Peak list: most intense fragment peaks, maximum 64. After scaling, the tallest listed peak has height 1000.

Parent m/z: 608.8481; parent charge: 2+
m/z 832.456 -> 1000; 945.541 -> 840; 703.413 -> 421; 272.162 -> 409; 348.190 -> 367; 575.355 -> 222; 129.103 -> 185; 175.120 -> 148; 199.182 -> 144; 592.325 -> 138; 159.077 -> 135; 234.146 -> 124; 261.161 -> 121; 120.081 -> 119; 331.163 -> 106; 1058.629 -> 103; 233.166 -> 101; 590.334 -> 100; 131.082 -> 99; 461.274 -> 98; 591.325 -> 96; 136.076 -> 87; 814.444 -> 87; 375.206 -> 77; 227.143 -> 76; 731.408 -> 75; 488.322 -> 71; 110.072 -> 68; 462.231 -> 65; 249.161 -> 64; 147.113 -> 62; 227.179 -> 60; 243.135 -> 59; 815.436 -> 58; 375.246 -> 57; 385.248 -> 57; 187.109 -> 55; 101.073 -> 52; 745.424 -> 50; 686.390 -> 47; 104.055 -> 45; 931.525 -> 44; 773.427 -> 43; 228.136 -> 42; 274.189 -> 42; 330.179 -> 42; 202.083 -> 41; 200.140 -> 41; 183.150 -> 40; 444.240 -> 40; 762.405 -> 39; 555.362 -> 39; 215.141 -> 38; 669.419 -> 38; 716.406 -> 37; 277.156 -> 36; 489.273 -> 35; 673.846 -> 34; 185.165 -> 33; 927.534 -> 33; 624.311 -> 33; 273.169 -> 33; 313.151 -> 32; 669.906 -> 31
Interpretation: SAIIEQSLTVR - good, 90%
Modified residues: none | Elemental formula: C52H93N15O18 | From protein: ParB family protein (DVU_3360, Q725R4) | Protein positions: 205-215 | Species: Nitratidesulfovibrio vulgaris | Neutral mass: 1215.682 Da | Residues the ladder does not order: S1-A2, L8-T9
Peak labels:
101.073	Imm-Q
131.082	a(2)
159.077	b(2)
175.120	y(1)
199.182	II-CO internal
215.141	LT internal
227.179	II internal
243.135	IE internal
272.162	b(3)
274.189	y(2)
385.248	b(4)
488.322	y(4)
575.355	y(5)
686.390	y(6)-NH3
703.413	y(6)
814.444	y(7)-H2O
815.436	y(7)-NH3
832.456	y(7)
927.534	y(8)-H2O
945.541	y(8)
1058.629	y(9)

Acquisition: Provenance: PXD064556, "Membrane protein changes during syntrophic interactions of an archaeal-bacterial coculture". The study covers Nitratidesulfovibrio vulgaris str. Hildenborough and Methanococcus maripaludis S2. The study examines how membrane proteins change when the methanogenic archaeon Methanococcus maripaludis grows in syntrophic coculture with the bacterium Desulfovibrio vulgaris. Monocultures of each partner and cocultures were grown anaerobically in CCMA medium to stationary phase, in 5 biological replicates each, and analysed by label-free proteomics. Experimental condition: material: whole cells; medium: CCMA medium, anaerobic, 37 °C; time: stationary phase. Peptides were produced with trypsin as the protease. The instrument in this experiment was Orbitrap Exploris 480; ions were fragmented by HCD.